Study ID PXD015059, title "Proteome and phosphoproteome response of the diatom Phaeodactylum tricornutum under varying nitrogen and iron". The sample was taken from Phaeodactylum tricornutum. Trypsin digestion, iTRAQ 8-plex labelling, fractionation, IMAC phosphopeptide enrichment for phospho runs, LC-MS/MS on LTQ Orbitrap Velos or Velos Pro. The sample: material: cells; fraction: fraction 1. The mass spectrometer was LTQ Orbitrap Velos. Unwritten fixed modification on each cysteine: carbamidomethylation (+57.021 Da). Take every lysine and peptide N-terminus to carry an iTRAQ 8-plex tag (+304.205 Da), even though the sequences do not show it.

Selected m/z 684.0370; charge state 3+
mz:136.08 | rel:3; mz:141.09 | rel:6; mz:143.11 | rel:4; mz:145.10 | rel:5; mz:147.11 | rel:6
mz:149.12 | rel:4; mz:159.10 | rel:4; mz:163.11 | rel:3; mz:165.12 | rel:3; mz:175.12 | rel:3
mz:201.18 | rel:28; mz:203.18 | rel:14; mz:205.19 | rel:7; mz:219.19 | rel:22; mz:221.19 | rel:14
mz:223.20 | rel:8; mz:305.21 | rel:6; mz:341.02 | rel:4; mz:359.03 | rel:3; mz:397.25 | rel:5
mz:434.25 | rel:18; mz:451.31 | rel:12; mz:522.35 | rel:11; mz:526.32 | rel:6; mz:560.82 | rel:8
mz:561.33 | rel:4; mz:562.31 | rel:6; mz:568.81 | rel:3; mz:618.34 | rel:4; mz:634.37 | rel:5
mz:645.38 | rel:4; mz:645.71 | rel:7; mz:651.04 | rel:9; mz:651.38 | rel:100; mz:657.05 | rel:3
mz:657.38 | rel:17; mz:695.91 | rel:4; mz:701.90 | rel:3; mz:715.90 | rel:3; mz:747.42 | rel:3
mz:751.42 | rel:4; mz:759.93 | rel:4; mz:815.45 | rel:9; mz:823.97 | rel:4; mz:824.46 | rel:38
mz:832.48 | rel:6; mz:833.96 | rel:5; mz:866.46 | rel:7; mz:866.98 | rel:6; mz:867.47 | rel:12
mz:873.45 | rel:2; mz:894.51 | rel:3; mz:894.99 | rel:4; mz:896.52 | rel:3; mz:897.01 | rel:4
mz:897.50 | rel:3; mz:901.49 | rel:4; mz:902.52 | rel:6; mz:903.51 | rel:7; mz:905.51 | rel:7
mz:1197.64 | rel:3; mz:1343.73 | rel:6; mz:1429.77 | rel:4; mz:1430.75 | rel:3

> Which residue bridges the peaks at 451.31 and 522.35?
The interval measures 71.04 and matches alanine (A), residue mass 71.04.

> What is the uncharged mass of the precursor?
2049.089 Da, calculated as (m/z − 1.00728) × 3.

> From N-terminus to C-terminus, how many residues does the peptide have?
9 residues.

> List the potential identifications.
EQGKS(ph)FYAK
Est. probability: 99%

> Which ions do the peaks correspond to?
136.08 (imm. Y), 305.21 (intact tag), 434.25 (b1), 451.31 (y1), 522.35 (y2), 526.32 (b4^2), 560.82 (b5-H3PO4^2), 561.33 (b5-H3PO4^2 isotope), 562.31 (b2), 634.37 (b6-H3PO4^2), 651.38 (precursor-H3PO4^3), 695.91 (y7-H3PO4^2), 759.93 (y8-H3PO4^2), 815.45 (y4-NH3), 832.48 (y4), 901.49 (y5-H3PO4)

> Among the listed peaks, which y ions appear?
y1, y2 and y4.

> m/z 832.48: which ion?
The ion y4 accounts for m/z 832.48: the last 4 residues (FYAK), charge 1+.

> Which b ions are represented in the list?
b1, b2 and b4.